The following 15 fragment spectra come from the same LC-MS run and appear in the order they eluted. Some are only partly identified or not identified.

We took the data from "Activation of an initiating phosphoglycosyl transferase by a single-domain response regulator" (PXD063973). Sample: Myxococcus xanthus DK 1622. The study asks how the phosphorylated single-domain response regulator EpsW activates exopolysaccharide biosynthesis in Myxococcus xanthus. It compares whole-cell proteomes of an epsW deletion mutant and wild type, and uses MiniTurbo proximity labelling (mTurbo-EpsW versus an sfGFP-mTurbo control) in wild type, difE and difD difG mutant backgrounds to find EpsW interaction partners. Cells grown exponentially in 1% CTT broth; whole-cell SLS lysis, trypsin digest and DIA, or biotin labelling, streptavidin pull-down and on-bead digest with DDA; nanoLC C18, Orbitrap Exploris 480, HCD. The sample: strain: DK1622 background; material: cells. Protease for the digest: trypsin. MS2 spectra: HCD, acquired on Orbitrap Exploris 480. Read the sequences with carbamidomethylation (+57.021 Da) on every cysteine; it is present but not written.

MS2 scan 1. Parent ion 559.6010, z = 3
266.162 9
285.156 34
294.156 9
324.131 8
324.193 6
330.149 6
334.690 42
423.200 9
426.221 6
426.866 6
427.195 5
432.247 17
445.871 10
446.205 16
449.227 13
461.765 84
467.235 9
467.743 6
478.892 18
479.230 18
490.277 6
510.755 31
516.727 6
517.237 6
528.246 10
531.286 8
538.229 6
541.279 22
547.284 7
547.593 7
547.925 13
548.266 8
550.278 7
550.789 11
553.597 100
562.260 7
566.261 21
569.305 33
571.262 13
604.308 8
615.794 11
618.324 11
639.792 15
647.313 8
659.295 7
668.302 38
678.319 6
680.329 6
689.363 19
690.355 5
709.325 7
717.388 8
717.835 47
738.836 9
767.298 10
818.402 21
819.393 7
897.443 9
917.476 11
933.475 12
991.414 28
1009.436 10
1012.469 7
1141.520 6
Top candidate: no reliable match

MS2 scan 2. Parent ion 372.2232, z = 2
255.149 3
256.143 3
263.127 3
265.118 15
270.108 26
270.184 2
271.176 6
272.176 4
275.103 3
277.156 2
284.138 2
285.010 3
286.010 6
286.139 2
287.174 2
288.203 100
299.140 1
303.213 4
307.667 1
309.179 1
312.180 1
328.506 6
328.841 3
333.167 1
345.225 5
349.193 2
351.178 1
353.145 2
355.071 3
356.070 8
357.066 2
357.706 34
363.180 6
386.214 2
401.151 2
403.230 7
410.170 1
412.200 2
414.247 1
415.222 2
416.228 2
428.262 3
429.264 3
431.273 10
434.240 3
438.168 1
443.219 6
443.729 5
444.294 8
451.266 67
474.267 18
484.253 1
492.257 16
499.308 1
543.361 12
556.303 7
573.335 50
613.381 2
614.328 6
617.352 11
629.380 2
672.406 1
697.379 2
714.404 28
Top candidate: no reliable match

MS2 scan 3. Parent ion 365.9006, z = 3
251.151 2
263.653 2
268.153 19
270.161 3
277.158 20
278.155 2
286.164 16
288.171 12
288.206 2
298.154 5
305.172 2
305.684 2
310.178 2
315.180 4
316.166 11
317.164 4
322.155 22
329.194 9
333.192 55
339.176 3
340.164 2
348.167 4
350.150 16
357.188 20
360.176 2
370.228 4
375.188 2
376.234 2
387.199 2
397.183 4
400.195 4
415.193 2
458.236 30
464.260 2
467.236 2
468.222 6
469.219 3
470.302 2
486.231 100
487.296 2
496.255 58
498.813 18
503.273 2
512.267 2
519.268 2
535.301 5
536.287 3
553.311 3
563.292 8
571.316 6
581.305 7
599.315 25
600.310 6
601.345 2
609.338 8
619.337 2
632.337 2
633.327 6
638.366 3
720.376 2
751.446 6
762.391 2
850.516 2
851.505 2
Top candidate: VGVREPVLVK
Assignment confidence: possible, 50%
Close rivals: anything else [possible, 50%]
Matched peaks:
251.151 2 ?
263.653 2 ?
268.153 19 ?
270.161 3 ?
277.158 20 ?
278.155 2 ?
286.164 16 ?
288.171 12 ?
288.206 2 ?
298.154 5 ?
305.172 2 ?
305.684 2 ?
310.178 2 ?
315.180 4 ?
316.166 11 ?
317.164 4 ?
322.155 22 ?
329.194 9 ?
333.192 55 ?
339.176 3 ?
340.164 2 ?
348.167 4 ?
350.150 16 ?
357.188 20 ?
360.176 2 ?
370.228 4 ?
375.188 2 ?
376.234 2 ?
387.199 2 ?
397.183 4 ?
400.195 4 ?
415.193 2 ?
458.236 30 ?
464.260 2 ?
467.236 2 ?
468.222 6 ?
469.219 3 ?
470.302 2 y8^2
486.231 100 ?
487.296 2 ?
496.255 58 ?
498.813 18 y9^2
503.273 2 ?
512.267 2 ?
519.268 2 ?
535.301 5 ?
536.287 3 ?
553.311 3 ?
563.292 8 ?
571.316 6 ?
581.305 7 ?
599.315 25 ?
600.310 6 ?
601.345 2 ?
609.338 8 ?
619.337 2 ?
632.337 2 ?
633.327 6 ?
638.366 3 b6
720.376 2 ?
751.446 6 ?
762.391 2 ?
850.516 2 b8
851.505 2 ?

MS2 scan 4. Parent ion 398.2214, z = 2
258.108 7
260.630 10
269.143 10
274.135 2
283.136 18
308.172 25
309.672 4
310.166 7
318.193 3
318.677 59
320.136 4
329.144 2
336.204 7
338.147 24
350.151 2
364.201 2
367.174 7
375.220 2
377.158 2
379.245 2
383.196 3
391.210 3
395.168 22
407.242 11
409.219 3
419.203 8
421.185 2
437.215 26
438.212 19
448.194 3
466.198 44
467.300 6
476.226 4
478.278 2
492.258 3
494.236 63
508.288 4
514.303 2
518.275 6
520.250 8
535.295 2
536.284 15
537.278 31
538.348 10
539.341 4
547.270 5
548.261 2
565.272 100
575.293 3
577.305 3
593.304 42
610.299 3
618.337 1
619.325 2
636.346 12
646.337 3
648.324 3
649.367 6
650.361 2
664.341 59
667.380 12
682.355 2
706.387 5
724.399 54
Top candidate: unidentified

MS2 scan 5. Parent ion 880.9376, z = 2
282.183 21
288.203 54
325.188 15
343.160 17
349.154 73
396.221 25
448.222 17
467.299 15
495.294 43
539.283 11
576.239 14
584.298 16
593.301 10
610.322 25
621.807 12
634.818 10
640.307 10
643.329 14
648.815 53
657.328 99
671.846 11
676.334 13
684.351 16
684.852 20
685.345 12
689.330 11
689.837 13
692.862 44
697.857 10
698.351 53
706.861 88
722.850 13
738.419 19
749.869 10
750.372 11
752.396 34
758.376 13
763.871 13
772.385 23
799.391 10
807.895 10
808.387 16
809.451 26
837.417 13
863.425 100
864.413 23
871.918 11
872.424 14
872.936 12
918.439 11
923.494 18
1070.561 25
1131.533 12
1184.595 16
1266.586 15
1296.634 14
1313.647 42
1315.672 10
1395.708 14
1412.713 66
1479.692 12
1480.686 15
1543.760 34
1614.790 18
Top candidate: LPDAYFTELTASYAAK
Assignment confidence: possible, 45%
Close rivals: anything else [possible, 55%]
Matched peaks:
282.183 21 ?
288.203 54 ?
325.188 15 ?
343.160 17 ?
349.154 73 ?
396.221 25 ?
448.222 17 ?
467.299 15 ?
495.294 43 ?
539.283 11 y5
576.239 14 ?
584.298 16 ?
593.301 10 y6-NH3
610.322 25 y6
621.807 12 ?
634.818 10 ?
640.307 10 ?
643.329 14 ?
648.815 53 ?
657.328 99 ?
671.846 11 ?
676.334 13 ?
684.351 16 ?
684.852 20 ?
685.345 12 ?
689.330 11 b6-H2O
689.837 13 ?
692.862 44 ?
697.857 10 ?
698.351 53 ?
706.861 88 ?
722.850 13 ?
738.419 19 ?
749.869 10 ?
750.372 11 ?
752.396 34 ?
758.376 13 ?
763.871 13 ?
772.385 23 ?
799.391 10 ?
807.895 10 ?
808.387 16 b7
809.451 26 ?
837.417 13 ?
863.425 100 ?
864.413 23 ?
871.918 11 parent-H2O^2
872.424 14 parent-NH3^2
872.936 12 ?
918.439 11 ?
923.494 18 ?
1070.561 25 ?
1131.533 12 ?
1184.595 16 y11-NH3
1266.586 15 ?
1296.634 14 ?
1313.647 42 ?
1315.672 10 ?
1395.708 14 ?
1412.713 66 ?
1479.692 12 ?
1480.686 15 ?
1543.760 34 b14
1614.790 18 b15

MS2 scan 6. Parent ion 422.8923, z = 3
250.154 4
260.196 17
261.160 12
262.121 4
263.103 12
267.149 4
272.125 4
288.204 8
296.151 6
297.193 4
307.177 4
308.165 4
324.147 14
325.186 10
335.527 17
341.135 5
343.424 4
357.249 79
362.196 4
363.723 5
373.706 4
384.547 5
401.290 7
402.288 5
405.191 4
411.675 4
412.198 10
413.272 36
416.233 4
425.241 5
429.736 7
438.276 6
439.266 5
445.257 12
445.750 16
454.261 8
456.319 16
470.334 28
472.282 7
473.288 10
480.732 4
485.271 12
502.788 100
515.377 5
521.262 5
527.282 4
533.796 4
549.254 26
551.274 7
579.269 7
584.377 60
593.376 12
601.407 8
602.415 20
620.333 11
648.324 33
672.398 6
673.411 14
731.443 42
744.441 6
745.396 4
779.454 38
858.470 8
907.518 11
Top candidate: none found

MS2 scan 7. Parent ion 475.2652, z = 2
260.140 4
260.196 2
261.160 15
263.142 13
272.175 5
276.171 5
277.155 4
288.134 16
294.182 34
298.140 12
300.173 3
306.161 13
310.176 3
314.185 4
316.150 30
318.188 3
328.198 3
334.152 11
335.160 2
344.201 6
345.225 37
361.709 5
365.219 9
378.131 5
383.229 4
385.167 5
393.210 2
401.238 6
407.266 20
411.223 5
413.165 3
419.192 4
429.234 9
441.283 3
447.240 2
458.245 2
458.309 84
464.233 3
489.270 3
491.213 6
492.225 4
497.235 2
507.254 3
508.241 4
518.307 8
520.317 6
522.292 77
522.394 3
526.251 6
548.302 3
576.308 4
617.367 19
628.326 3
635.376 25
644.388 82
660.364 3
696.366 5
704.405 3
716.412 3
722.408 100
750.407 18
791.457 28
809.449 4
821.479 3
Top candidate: GTFWLVAR
Assignment confidence: likely, 80%
Close rivals: anything else [unlikely, 20%]
Matched peaks:
260.140 4 ?
260.196 2 ?
261.160 15 ?
263.142 13 ?
272.175 5 ?
276.171 5 ?
277.155 4 ?
288.134 16 b3-H2O
294.182 34 ?
298.140 12 ?
300.173 3 ?
306.161 13 ?
310.176 3 ?
314.185 4 y5-NH3^2
316.150 30 ?
318.188 3 ?
328.198 3 y3-NH3
334.152 11 ?
335.160 2 ?
344.201 6 ?
345.225 37 y3
361.709 5 ?
365.219 9 ?
378.131 5 ?
383.229 4 ?
385.167 5 ?
393.210 2 ?
401.238 6 ?
407.266 20 ?
411.223 5 ?
413.165 3 ?
419.192 4 ?
429.234 9 ?
441.283 3 y4-NH3
447.240 2 internal-FWL
458.245 2 ?
458.309 84 y4
464.233 3 a4
489.270 3 ?
491.213 6 ?
492.225 4 b4
497.235 2 ?
507.254 3 ?
508.241 4 ?
518.307 8 ?
520.317 6 ?
522.292 77 ?
522.394 3 ?
526.251 6 ?
548.302 3 ?
576.308 4 ?
617.367 19 ?
628.326 3 ?
635.376 25 ?
644.388 82 y5
660.364 3 ?
696.366 5 ?
704.405 3 ?
716.412 3 ?
722.408 100 ?
750.407 18 ?
791.457 28 y6
809.449 4 ?
821.479 3 ?

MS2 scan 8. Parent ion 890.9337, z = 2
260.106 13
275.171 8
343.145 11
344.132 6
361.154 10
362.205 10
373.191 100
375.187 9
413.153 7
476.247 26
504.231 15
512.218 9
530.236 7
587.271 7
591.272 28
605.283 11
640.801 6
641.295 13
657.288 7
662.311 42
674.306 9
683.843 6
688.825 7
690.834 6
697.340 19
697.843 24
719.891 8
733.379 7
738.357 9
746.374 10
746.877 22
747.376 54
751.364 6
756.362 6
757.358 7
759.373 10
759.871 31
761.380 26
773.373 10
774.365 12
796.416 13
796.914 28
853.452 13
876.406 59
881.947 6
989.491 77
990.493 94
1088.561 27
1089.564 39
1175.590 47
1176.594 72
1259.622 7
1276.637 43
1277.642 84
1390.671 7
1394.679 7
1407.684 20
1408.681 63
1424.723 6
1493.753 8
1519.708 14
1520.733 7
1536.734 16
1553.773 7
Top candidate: none found
Part of the spectrum fits: MIQMTSVLDVADNSGAK/2 at m/z 890.43, with y3 275.171, y4 362.205, b3 373.191, y5 476.247, b4 504.231, y6 591.272, b5 605.283, y7 662.311, y8 761.380, y9 876.406, y10 989.491, y11 1088.561, y12 1175.590, y13 1276.637, y14 1407.684

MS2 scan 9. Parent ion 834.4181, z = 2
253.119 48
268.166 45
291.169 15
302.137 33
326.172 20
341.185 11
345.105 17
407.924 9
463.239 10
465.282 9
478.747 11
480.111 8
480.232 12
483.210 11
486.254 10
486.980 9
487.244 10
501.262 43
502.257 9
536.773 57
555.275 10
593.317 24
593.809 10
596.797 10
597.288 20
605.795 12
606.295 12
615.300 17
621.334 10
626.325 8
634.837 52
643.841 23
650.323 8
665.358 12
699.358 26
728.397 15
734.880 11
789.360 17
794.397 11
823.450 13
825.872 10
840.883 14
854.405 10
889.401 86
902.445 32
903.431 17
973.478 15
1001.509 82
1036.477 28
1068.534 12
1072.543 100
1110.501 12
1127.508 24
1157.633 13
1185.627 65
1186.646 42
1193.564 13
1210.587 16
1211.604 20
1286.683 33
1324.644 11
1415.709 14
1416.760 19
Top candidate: not identified

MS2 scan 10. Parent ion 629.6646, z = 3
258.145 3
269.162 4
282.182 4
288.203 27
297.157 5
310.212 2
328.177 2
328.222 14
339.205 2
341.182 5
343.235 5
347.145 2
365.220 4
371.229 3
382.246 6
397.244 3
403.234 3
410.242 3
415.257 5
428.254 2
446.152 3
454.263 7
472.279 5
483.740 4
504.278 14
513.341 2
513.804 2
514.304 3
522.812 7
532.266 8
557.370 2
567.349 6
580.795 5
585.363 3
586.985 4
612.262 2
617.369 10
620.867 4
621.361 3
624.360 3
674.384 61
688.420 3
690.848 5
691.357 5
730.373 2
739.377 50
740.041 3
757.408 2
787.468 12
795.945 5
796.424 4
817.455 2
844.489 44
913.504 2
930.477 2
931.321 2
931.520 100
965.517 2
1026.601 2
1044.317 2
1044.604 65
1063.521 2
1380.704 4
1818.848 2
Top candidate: AGPALPPDGFFEGWGLKK
Assignment confidence: probable, 85%
Close rivals: anything else [unlikely, 15%]
Matched peaks:
258.145 3 ?
269.162 4 a4
282.182 4 ?
288.203 27 ?
297.157 5 b4
310.212 2 ?
328.177 2 ?
328.222 14 ?
339.205 2 ?
341.182 5 ?
343.235 5 ?
347.145 2 ?
365.220 4 ?
371.229 3 ?
382.246 6 a5
397.244 3 ?
403.234 3 ?
410.242 3 b5
415.257 5 ?
428.254 2 ?
446.152 3 ?
454.263 7 ?
472.279 5 ?
483.740 4 ?
504.278 14 ?
513.341 2 ?
513.804 2 ?
514.304 3 ?
522.812 7 ?
532.266 8 ?
557.370 2 ?
567.349 6 ?
580.795 5 ?
585.363 3 ?
586.985 4 y16^3
612.262 2 ?
617.369 10 ?
620.867 4 ?
621.361 3 ?
624.360 3 ?
674.384 61 ?
688.420 3 y6
690.848 5 y12^2
691.357 5 ?
730.373 2 y13-H2O^2
739.377 50 y13^2
740.041 3 ?
757.408 2 ?
787.468 12 ?
795.945 5 ?
796.424 4 ?
817.455 2 y7
844.489 44 ?
913.504 2 ?
930.477 2 ?
931.321 2 ?
931.520 100 ?
965.517 2 ?
1026.601 2 ?
1044.317 2 ?
1044.604 65 ?
1063.521 2 ?
1380.704 4 y12
1818.848 2 ?
Likely interfering peptide: TLLSGLGITDLR/2 at m/z 629.87, with y2 288.203, b3 328.222, y3 403.234, b4 415.257, b5 472.279, y4 504.278, b6 585.363, y6 674.384, y7 787.468, y8 844.489, y9 931.520, y10 1044.604

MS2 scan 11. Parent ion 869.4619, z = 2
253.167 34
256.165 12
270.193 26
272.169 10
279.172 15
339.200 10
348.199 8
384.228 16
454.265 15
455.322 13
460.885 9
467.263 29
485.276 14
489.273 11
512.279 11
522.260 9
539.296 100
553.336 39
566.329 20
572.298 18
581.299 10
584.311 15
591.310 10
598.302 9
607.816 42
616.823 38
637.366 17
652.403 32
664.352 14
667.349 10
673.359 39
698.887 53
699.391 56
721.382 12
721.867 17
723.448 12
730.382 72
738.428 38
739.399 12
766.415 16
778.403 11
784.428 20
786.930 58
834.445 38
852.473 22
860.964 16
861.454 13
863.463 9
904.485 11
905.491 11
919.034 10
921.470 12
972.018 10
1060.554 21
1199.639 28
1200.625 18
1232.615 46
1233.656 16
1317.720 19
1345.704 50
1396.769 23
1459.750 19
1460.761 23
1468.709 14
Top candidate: no reliable match

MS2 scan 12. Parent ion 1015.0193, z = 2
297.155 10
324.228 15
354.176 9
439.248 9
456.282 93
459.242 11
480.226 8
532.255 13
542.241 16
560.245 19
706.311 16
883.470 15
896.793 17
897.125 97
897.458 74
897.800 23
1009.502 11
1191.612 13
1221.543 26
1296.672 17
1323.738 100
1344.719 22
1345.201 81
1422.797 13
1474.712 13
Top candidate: unknown

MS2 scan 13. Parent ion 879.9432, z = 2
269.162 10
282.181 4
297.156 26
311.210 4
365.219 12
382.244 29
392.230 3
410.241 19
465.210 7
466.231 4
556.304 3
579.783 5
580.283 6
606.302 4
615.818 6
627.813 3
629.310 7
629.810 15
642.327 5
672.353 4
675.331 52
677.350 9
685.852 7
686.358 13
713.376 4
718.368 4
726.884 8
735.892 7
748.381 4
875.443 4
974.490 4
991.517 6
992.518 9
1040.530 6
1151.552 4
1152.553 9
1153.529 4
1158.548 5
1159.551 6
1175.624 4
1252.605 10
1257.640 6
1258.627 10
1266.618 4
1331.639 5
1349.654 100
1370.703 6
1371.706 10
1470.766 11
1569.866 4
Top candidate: AGPALPPDGFFEGWGLK
Assignment confidence: probable, 85%
Close rivals: anything else [unlikely, 15%]
Matched peaks:
269.162 10 a4
282.181 4 internal-PAL
297.156 26 b4
311.210 4 ?
365.219 12 ?
382.244 29 a5
392.230 3 b5-H2O
410.241 19 b5
465.210 7 ?
466.231 4 ?
556.304 3 ?
579.783 5 ?
580.283 6 ?
606.302 4 ?
615.818 6 ?
627.813 3 ?
629.310 7 ?
629.810 15 ?
642.327 5 ?
672.353 4 ?
675.331 52 y12^2
677.350 9 ?
685.852 7 ?
686.358 13 ?
713.376 4 ?
718.368 4 ?
726.884 8 ?
735.892 7 ?
748.381 4 ?
875.443 4 ?
974.490 4 ?
991.517 6 ?
992.518 9 ?
1040.530 6 y9
1151.552 4 ?
1152.553 9 ?
1153.529 4 ?
1158.548 5 ?
1159.551 6 ?
1175.624 4 ?
1252.605 10 y11
1257.640 6 ?
1258.627 10 ?
1266.618 4 ?
1331.639 5 y12-H2O
1349.654 100 y12
1370.703 6 ?
1371.706 10 ?
1470.766 11 ?
1569.866 4 ?

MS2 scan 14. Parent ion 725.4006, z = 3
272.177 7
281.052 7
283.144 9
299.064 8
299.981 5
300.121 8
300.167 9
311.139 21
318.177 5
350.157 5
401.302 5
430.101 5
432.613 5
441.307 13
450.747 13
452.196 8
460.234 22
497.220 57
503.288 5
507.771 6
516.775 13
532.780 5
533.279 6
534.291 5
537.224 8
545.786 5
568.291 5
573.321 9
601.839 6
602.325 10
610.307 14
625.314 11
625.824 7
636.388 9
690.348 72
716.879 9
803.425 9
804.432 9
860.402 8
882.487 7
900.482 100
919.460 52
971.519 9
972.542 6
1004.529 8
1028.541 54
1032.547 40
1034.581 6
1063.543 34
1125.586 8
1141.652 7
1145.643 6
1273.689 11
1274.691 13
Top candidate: unassigned
Part of the spectrum fits: GHPQLSIADLLGAPLPSDMLK/3 at m/z 725.06, with b5 533.279, y6 690.348, b8 804.432, y8 900.482, b9 919.460, y9 971.519, y10 1028.541, b10 1032.547, b13 1273.689

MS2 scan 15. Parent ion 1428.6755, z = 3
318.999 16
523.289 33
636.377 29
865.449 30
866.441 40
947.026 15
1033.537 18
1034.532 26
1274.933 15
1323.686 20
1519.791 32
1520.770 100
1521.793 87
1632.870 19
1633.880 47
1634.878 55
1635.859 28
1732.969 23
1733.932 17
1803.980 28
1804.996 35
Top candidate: not identified